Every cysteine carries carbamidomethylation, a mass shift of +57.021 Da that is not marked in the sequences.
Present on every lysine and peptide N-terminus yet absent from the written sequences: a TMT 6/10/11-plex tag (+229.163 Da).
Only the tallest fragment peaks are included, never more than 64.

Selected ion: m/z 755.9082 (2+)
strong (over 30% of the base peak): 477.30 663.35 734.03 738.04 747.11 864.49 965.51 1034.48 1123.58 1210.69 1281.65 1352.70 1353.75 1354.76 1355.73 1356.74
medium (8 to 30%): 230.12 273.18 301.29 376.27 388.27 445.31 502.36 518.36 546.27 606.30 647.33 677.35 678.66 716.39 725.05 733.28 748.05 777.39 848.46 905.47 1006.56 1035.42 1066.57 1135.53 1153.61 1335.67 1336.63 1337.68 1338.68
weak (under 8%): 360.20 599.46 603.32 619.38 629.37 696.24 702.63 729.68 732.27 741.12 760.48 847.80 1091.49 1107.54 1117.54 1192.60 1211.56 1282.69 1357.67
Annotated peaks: 273.18 -> a1, 301.29 -> b1, 360.20 -> a2, 376.27 -> y1, 388.27 -> b2, 445.31 -> b3, 477.30 -> y2, 518.36 -> a4, 546.27 -> b4, 606.30 -> y3, 619.38 -> a5, 629.37 -> b5-H2O, 647.33 -> b5, 663.35 -> y4, 716.39 -> b6-H2O, 747.11 -> precursor-H2O²⁺, 760.48 -> y5-NH3, 777.39 -> y5, 848.46 -> b7, 864.49 -> y6, 905.47 -> b8, 965.51 -> y7, 1034.48 -> b9, 1035.42 -> b9 isotope, 1066.57 -> y8, 1107.54 -> a10, 1117.54 -> b10-H2O, 1123.58 -> y9, 1135.53 -> b10, 1192.60 -> y10-H2O, 1210.69 -> y10, 1211.56 -> y10 isotope
Rank 1: ASGTTSNGETK
ID confidence: near certain
Competing matches: -
Molecular formula: C56[13C]8H109N15[15N]2O24
Precursor error: -1.5 ppm
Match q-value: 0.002
Species: Mus musculus
Measured neutral mass: 1509.802 Da

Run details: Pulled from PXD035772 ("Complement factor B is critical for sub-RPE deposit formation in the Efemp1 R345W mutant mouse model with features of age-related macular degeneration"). Biological source: Mus musculus. The peptides come from proteins digested with trypsin. Spectra were acquired by CID fragmentation; the instrument was Orbitrap Fusion Lumos. Fragment masses are of low resolution, good to about 0.5 m/z.